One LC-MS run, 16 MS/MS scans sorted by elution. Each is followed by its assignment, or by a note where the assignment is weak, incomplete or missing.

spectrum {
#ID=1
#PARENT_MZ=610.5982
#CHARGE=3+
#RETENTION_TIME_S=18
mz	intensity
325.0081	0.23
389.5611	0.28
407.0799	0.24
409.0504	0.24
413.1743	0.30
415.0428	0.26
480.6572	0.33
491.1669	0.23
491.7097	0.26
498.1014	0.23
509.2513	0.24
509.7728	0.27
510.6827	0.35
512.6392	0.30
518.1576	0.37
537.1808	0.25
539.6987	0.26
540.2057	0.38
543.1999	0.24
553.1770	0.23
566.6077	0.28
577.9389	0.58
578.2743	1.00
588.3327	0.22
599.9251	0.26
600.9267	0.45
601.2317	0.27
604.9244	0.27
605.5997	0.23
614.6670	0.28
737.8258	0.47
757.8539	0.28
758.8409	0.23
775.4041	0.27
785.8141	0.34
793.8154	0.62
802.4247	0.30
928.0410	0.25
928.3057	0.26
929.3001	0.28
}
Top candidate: KADS[Phospho]DSEDKGEESKPK, 0.30; or KADSDS[Phospho]EDKGEESKPK, 0.20; or KADSDSEDKGEES[Phospho]KPK, 0.10; or none of these, 0.40
The peaks do not settle the modification site.
Neutral mass: 1828.773 Da
Fragment annotation for the first candidate:
577.9389 → p-H3PO4+++
578.2743 → p-H3PO4+++ M+1
588.3327 → y5
604.9244 → p-NH3+++
793.8154 → b14++
928.3057 → b8

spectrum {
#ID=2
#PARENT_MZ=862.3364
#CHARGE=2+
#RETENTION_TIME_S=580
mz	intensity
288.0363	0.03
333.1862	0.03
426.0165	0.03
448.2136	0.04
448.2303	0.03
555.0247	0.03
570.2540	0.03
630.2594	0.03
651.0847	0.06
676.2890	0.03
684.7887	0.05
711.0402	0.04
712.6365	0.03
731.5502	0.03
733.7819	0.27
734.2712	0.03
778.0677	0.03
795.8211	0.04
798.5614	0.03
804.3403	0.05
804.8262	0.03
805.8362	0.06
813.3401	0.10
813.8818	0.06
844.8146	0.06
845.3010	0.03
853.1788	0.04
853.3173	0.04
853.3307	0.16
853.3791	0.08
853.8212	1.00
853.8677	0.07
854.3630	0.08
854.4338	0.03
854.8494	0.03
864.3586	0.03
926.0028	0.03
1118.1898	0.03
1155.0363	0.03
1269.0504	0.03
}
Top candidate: QEPGGSHGS[Phospho]ETEDTGR, 0.25; or QEPGGS[Phospho]HGSETEDTGR, 0.25; or QEPGGSHGSET[Phospho]EDTGR, 0.10; or none of these, 0.40
The peaks do not settle the modification site.
Neutral mass: 1722.658 Da
Fragment annotation for the first candidate:
333.1862 → y3
448.2136 → y4
684.7887 → y14-H3PO4++
733.7819 → y14++
813.3401 → p-H3PO4++
853.3307 → p-H2O++
853.8212 → p-NH3++

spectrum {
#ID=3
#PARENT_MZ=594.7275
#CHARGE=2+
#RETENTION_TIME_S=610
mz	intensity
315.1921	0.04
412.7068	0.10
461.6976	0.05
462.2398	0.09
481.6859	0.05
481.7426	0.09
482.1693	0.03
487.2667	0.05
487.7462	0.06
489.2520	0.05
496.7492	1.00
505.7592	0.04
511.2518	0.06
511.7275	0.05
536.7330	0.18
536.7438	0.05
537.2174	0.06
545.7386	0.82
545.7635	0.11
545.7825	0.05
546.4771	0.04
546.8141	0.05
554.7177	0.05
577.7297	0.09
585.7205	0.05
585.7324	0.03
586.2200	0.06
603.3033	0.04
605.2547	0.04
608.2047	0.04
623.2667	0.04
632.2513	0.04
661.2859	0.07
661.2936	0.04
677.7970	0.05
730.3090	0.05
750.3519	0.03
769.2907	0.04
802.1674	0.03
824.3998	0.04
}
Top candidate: S[Phospho]VSSSS[Phospho]YRR, 0.50; or S[Phospho]VSSS[Phospho]SYRR, 0.15; or S[Phospho]VSS[Phospho]SSYRR, 0.15; or S[Phospho]VS[Phospho]SSSYRR, 0.10
The peaks do not settle the modification site.
From protein: Vimentin (VIM, P08670); Neutral mass: 1187.440 Da
Fragment annotation for the first candidate:
412.7068 → y7-H3PO4++
461.6976 → y7++
462.2398 → y8-H3PO4++
545.7386 → p-H3PO4++
585.7205 → p-H2O++
586.2200 → p-NH3++
661.2859 → y4
730.3090 → y5-H2O
824.3998 → y7-H3PO4

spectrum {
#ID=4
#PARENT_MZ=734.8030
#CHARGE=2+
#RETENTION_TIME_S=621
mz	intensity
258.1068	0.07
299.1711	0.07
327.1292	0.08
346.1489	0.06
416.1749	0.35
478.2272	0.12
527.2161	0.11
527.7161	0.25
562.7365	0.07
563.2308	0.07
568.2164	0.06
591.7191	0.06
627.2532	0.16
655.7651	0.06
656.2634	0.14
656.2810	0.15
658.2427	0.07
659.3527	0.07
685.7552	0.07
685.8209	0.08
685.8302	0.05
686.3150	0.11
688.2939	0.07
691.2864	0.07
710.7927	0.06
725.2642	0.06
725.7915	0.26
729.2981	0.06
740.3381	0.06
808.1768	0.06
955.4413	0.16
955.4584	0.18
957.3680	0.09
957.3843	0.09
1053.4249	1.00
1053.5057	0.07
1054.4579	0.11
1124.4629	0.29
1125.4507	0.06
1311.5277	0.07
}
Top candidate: SAGEAPSENQS[Phospho]PSK, 0.60; or SAGEAPSENQSPS[Phospho]K, 0.25; or SAGEAPS[Phospho]ENQSPSK, 0.05
The peaks do not settle the modification site.
From protein: PWWP domain-containing protein 2A (PWWP2A, Q96N64); Neutral mass: 1467.591 Da
Fragment annotation for the first candidate:
258.1068 → internal AGE
327.1292 → b4-H2O
416.1749 → b5
478.2272 → y9-H3PO4++
527.2161 → y9++
562.7365 → y10++
627.2532 → y11++
655.7651 → y12++
685.8209 → p-H3PO4++
691.2864 → y13++
725.7915 → p-H2O++
729.2981 → b8
955.4413 → y9-H3PO4
1053.4249 → y9
1124.4629 → y10

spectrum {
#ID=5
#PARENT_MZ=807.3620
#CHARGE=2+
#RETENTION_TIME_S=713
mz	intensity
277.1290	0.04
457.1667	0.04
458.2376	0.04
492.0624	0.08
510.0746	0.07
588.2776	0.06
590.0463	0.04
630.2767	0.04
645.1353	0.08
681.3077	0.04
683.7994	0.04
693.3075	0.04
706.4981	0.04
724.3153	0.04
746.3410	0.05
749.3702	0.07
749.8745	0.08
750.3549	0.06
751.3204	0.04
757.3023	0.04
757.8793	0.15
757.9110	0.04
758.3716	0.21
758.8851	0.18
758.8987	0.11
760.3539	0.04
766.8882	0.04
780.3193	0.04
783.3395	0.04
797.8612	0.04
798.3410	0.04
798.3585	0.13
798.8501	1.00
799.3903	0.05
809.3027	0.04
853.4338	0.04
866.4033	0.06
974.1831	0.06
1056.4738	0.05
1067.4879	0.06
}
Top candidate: QTETSVNASRS[Phospho]PEK, 0.45; or QTETSVNAS[Phospho]RSPEK, 0.10; or none of these, 0.45
The peaks do not settle the modification site.
Neutral mass: 1612.709 Da
Fragment annotation for the first candidate:
683.7994 → y12-H2O++
758.3716 → p-H3PO4++
760.3539 → b7
783.3395 → y6
798.3585 → p-H2O++
798.8501 → p-NH3++
1067.4879 → y9

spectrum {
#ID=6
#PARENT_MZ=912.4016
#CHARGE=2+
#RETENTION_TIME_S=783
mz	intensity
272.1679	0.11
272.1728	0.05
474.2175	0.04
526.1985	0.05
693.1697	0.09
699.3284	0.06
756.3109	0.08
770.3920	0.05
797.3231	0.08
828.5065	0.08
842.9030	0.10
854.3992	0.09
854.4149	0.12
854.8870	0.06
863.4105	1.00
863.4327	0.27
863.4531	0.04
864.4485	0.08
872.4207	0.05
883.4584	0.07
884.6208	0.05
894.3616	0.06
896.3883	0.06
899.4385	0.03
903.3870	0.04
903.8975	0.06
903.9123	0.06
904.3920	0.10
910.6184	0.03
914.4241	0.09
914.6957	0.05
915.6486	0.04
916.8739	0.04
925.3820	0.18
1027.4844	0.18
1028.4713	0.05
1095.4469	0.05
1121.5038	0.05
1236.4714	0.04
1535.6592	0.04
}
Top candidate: ADREVQAEQPSSSS[Phospho]PR, 0.60; or ADREVQAEQPSS[Phospho]SSPR, 0.10; or ADREVQAEQPSSS[Phospho]SPR, 0.10; or ADREVQAEQPS[Phospho]SSSPR, 0.10
The peaks do not settle the modification site.
From protein: RNA-binding motif protein, X-linked 2 (RBMX2, Q9Y388); Neutral mass: 1822.789 Da
Fragment annotation for the first candidate:
272.1728 → y2
526.1985 → y4
699.3284 → b6
770.3920 → b7
797.3231 → y7
863.4105 → p-H3PO4++
899.4385 → b8
903.3870 → p-H2O++
903.8975 → p-NH3++
904.3920 → p-NH3++ M+1
925.3820 → y8
1027.4844 → b9
1236.4714 → y11-NH3

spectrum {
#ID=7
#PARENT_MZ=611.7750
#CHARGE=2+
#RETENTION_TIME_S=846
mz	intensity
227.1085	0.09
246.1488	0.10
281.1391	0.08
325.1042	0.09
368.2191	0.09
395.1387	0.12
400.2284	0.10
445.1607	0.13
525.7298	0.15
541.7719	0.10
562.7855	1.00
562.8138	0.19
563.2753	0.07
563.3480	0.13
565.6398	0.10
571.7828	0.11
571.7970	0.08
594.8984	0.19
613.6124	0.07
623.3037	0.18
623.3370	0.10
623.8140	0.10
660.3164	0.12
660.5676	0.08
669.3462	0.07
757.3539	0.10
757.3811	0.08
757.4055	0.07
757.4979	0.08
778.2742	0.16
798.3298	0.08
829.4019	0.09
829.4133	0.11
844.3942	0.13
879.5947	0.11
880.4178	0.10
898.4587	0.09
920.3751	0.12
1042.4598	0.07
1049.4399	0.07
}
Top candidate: ARS[Phospho]APPMEGAR, 0.90
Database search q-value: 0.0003; From protein: Prostate tumor-overexpressed gene 1 protein (PTOV1, Q86YD1); Neutral mass: 1221.535 Da
Fragment annotation:
395.1387 → b3
562.7855 → p-H3PO4++
660.3164 → y6
757.3539 → y7
920.3751 → b8

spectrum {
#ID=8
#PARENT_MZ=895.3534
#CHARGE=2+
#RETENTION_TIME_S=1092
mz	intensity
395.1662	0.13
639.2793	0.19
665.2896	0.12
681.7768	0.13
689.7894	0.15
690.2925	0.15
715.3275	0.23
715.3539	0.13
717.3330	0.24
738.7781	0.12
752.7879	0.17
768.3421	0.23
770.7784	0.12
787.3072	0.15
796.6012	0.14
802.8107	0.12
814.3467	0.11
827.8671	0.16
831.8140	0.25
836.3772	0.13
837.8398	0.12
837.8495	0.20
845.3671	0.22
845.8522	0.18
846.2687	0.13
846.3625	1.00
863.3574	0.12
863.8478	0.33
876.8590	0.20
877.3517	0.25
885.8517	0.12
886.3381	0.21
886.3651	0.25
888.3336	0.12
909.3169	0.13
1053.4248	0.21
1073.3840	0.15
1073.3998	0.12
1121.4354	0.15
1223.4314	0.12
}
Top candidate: GAGQQQS[Phospho]QEMM[Oxidation]EVDR, 0.80; or GAGQQQS[Phospho]QEM[Oxidation]MEVDR, 0.10
The peaks do not settle the modification site.
From protein: Protein phosphatase 1 regulatory subunit 7 (PPP1R7, Q15435); Neutral mass: 1788.692 Da
Fragment annotation for the first candidate:
639.2793 → b7-H3PO4
665.2896 → y5
689.7894 → y11-H3PO4++
690.2925 → y11-H3PO4++ M+1
738.7781 → y11++
802.8107 → y12++
846.3625 → p-H3PO4++
886.3381 → p-H2O++
1053.4248 → y8

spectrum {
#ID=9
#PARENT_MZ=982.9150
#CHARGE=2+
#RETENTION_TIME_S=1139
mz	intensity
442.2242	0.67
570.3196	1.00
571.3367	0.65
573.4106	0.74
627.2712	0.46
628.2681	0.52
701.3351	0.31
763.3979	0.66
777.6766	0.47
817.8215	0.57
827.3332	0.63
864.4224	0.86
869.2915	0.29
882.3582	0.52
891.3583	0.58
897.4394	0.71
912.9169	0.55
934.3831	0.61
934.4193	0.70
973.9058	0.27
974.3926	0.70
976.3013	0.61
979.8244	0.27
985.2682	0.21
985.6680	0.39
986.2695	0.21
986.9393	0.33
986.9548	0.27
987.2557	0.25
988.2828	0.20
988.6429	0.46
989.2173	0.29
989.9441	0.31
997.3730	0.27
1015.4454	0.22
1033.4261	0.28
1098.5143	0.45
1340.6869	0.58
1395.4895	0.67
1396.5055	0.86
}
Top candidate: ALEQKPDDAQY[Phospho]YC[Carbamidomethyl]QR, 0.50; or ALEQKPDDAQYY[Phospho]C[Carbamidomethyl]QR, 0.40
The peaks do not settle the modification site.
From protein: Protein SGT1 homolog (SUGT1, Q9Y2Z0); Neutral mass: 1963.815 Da
Fragment annotation for the first candidate:
442.2242 → b4
570.3196 → b5
817.8215 → y12-NH3++
869.2915 → y5
973.9058 → p-H2O++
974.3926 → p-NH3++
1395.4895 → y10

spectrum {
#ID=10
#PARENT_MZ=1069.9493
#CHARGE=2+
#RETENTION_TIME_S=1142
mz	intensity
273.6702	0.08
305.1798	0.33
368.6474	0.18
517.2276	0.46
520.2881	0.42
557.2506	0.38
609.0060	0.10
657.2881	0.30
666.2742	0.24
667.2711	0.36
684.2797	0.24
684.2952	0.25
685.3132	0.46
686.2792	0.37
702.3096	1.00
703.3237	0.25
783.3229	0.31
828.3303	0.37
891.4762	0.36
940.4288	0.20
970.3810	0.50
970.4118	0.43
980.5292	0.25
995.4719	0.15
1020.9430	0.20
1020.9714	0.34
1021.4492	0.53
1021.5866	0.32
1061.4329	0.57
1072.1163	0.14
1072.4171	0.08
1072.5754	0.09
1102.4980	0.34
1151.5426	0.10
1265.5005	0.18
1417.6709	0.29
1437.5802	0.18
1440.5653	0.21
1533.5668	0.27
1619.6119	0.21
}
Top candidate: SLSDNGQPGTPDPADS[Phospho]GGTSAK, 0.60; or SLSDNGQPGT[Phospho]PDPADSGGTSAK, 0.15; or SLSDNGQPGTPDPADSGGT[Phospho]SAK, 0.10; or none of these, 0.15
The peaks do not settle the modification site.
From protein: Small subunit processome component 20 homolog (UTP20, O75691); Neutral mass: 2137.884 Da
Fragment annotation for the first candidate:
305.1798 → y3
517.2276 → b5
684.2952 → b7-H2O
783.3229 → y16++
970.3810 → y10
1020.9430 → p-H3PO4++
1061.4329 → p-NH3++
1265.5005 → y13-H2O
1437.5802 → y15
1619.6119 → b16

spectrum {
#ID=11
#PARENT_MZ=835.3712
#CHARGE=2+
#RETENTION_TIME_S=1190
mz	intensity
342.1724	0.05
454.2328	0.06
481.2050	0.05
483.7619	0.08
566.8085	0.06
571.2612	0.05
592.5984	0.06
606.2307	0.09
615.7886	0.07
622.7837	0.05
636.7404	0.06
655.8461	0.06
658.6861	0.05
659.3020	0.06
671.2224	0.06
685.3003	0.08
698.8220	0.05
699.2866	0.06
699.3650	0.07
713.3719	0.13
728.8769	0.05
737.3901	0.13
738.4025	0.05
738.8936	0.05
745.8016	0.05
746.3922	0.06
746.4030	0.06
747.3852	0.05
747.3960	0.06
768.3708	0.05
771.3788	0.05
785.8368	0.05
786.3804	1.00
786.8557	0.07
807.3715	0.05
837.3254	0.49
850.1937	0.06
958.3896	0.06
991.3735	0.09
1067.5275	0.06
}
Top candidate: GSKS[Phospho]PS[Phospho]PRPNMPVR, 0.75; or GS[Phospho]KSPS[Phospho]PRPNMPVR, 0.15
The peaks do not settle the modification site.
From protein: 3'-5' RNA helicase YTHDC2 (YTHDC2, Q9H6S0); Neutral mass: 1668.728 Da
Fragment annotation for the first candidate:
342.1724 → b4-H3PO4
483.7619 → y8++
566.8085 → y10-H3PO4++
606.2307 → b6-H3PO4
615.7886 → y10++
699.2866 → y11++
713.3719 → y6
786.3804 → p-H3PO4++

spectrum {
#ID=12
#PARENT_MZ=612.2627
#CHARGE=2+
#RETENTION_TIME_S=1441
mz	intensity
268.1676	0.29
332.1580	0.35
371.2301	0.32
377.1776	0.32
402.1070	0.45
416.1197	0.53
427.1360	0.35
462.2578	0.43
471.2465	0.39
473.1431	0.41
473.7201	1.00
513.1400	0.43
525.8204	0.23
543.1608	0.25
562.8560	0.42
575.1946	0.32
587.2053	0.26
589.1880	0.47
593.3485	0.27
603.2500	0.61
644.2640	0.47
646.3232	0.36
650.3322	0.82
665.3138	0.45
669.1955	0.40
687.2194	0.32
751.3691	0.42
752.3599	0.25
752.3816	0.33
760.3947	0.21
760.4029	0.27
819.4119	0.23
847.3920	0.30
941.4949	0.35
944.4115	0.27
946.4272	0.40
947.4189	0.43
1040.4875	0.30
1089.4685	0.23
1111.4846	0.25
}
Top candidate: ASAY[Phospho]TGMLSSR, 0.85; or none of these, 0.15
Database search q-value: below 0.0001; From protein: InaD-like protein (PATJ, Q8NI35); Neutral mass: 1222.511 Da
Fragment annotation:
332.1580 → y3-NH3
402.1070 → internal SAY[Phospho]
416.1197 → internal AY[Phospho]T
462.2578 → y4
473.1431 → b4
603.2500 → p-H2O++
650.3322 → y6
751.3691 → y7

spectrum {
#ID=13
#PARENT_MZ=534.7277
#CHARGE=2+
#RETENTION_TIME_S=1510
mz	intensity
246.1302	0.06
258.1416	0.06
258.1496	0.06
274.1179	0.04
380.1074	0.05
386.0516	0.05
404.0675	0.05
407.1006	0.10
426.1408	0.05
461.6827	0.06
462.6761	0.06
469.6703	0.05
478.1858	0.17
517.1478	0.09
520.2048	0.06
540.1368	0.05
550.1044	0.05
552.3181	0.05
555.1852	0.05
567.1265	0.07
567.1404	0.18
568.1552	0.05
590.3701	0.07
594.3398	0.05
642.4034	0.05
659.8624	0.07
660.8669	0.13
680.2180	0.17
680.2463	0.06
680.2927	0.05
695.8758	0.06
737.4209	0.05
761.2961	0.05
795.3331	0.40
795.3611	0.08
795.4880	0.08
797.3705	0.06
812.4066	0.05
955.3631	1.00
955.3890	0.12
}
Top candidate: LC[Carbamidomethyl]Y[Phospho]YIEK, 0.85; or LC[Carbamidomethyl]YY[Phospho]IEK, 0.10
The peaks do not settle the modification site.
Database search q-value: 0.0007; From protein: Sex comb on midleg-like protein 2 (SCML2, Q9UQR0); Neutral mass: 1067.441 Da
Fragment annotation for the first candidate:
246.1302 → a2
258.1416 → y2-H2O
274.1179 → b2
404.0675 → internal C[Carbamidomethyl]Y[Phospho]
407.1006 → internal Y[Phospho]Y
469.6703 → y6-NH3++
478.1858 → y6++
517.1478 → b3
680.2180 → b4
795.3331 → y5
955.3631 → y6

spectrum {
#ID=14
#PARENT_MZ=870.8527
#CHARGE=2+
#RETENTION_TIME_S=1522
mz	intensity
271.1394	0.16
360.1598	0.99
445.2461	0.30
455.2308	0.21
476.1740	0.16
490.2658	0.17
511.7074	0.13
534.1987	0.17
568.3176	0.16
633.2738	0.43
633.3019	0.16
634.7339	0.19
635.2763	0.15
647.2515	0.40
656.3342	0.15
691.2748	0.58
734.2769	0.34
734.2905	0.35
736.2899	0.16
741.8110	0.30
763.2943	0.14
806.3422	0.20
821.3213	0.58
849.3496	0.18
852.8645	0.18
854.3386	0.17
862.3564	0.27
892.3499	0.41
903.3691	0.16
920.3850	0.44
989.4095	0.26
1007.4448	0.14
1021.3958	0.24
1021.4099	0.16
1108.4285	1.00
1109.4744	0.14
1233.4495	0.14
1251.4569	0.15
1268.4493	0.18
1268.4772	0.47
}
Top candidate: EMVIC[Carbamidomethyl]SEASSTY[Phospho]QR, 0.99
From protein: Transcriptional repressor NF-X1 (NFX1, Q12986); Neutral mass: 1739.691 Da
Fragment annotation:
360.1598 → b3
455.2308 → b4-H2O
633.2738 → b5
634.7339 → y10++
647.2515 → y4
691.2748 → y11++
734.2905 → y5
806.3422 → y13++
821.3213 → y6
849.3496 → b7
892.3499 → y7
920.3850 → b8
989.4095 → b9-H2O
1021.3958 → y8
1108.4285 → y9
1251.4569 → y10-NH3
1268.4493 → y10

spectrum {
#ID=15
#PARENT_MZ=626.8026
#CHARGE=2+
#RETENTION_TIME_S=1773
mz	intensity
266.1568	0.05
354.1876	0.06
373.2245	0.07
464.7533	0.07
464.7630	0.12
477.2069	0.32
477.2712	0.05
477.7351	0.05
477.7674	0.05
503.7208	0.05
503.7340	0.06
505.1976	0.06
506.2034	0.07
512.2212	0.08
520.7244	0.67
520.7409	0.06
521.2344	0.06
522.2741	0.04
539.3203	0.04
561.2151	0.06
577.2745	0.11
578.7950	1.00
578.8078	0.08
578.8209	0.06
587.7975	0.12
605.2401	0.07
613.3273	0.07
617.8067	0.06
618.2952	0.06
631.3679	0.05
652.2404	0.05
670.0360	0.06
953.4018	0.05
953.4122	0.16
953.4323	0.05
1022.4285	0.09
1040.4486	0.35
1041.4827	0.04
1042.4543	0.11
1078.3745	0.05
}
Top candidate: VLSPY[Phospho]DLTHK, 0.90
From protein: Large ribosomal subunit protein uL16m (MRPL16, Q9NX20); Neutral mass: 1251.591 Da
Fragment annotation:
477.2069 → y7++
512.2212 → y8-NH3++
520.7244 → y8++
577.2745 → y9++
613.3273 → y5
617.8067 → p-H2O++
618.2952 → p-NH3++
953.4122 → y7
1022.4285 → y8-H2O
1040.4486 → y8

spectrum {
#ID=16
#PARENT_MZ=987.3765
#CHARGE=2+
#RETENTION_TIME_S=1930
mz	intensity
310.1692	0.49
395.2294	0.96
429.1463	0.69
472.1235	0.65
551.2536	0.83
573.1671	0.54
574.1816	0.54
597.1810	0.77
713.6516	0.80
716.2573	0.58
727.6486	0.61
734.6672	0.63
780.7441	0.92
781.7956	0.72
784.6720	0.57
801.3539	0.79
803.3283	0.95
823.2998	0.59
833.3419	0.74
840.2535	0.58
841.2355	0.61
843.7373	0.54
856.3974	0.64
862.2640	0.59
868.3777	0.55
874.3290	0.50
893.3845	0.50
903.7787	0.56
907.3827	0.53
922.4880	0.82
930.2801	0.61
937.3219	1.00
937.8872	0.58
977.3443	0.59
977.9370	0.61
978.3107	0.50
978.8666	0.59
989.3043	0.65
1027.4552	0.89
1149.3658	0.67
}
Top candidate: GGGGY[Phospho]TC[Carbamidomethyl]QSGSGWDEFTK, 0.60; or none of these, 0.40
Neutral mass: 1972.738 Da
Fragment annotation:
395.2294 → y3
472.1235 → b5
573.1671 → b6
930.2801 → b9-H2O
978.8666 → p-NH3++
1149.3658 → b12

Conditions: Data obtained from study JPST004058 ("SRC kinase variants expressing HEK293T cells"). Biological source: Homo sapiens. Sample details: strain: HEK293T; material: cell lysate; extract: TiO2 phosphopeptide enrichment. Cleaved with trypsin.